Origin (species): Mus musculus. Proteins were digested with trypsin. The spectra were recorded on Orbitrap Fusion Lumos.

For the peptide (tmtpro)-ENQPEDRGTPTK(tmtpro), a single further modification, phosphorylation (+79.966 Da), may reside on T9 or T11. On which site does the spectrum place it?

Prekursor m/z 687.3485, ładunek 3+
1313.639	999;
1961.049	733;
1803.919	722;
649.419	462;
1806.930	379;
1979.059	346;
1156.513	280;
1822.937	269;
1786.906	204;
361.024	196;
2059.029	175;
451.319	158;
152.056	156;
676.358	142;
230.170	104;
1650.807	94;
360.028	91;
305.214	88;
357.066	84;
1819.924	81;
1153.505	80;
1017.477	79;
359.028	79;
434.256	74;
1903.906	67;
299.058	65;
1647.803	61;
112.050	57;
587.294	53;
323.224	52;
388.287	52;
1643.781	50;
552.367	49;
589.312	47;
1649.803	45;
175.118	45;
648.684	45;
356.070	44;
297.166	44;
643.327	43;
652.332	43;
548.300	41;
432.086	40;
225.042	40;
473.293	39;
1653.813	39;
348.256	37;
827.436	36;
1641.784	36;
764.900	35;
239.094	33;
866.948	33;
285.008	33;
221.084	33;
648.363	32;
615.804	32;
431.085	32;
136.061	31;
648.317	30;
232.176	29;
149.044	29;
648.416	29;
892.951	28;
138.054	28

The modified site is T9, giving (tmtpro)-ENQPEDRGT(ph)PTK(tmtpro). For y2 at 552.367 and y3 at 649.419, T9 gives a match and placement on T11 gives none.

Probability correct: 0.99
Fragment annotation: 305.214: cleaved tag, 434.256: b1, 451.319: y1, 473.293: y6-98^2, 548.300: b2, 552.367: y2, 587.294: b7^2, 615.804: b8^2, 648.363: a3, 649.419: y3, 676.358: b3, 764.900: y11-98^2, 1017.477: b6, 1313.639: b9-98